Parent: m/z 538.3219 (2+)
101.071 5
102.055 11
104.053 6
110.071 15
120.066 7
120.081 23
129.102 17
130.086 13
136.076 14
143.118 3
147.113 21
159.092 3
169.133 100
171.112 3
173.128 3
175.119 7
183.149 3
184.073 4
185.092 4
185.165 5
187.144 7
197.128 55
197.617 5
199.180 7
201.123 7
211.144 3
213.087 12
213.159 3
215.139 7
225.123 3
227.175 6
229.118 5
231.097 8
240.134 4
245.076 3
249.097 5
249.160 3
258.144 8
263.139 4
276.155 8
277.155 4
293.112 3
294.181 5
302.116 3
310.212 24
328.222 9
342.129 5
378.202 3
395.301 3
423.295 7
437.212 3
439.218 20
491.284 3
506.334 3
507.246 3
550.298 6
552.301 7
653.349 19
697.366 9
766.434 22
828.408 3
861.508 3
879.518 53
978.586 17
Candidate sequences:
1) PVLLTLYEK - 99%
Calculated mass: 1074.6325 Da | Mass error: -3.0 ppm | Intensity explained: 73% | From protein: Protein DOP1B (DOP1B, Q9Y3R5) | Position in protein: 123-131 | Protein's organism: Homo sapiens | Precursor neutral mass: 1074.629 Da
Peak identities:
102.06  Imm-E
129.10  y1-H2O
130.09  y1-NH3
136.08  Imm-Y
147.11  y1
169.13  a2
185.17  internal VL-CO
187.14  internal LT-CO
197.13  b2
199.18  internal LL-CO
213.16  internal VL
215.14  internal LT
227.18  internal LL
249.16  internal LY-CO
258.14  y2-H2O
276.16  y2
277.16  internal LY
293.11  internal YE
310.21  b3
328.22  internal LLT
378.20  internal TLY
395.30  a4
423.30  b4
439.22  y3
491.28  internal LTLY
506.33  b5-H2O
507.25  internal TLYE
552.30  y4
653.35  y5
766.43  y6
861.51  y7-H2O
879.52  y7
978.59  y8

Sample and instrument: The biological material was derived from Homo sapiens. Experimental condition: material: saliva; clinical group: healthy; fraction: 8. Digestion enzyme: trypsin. Fragmentation = HCD.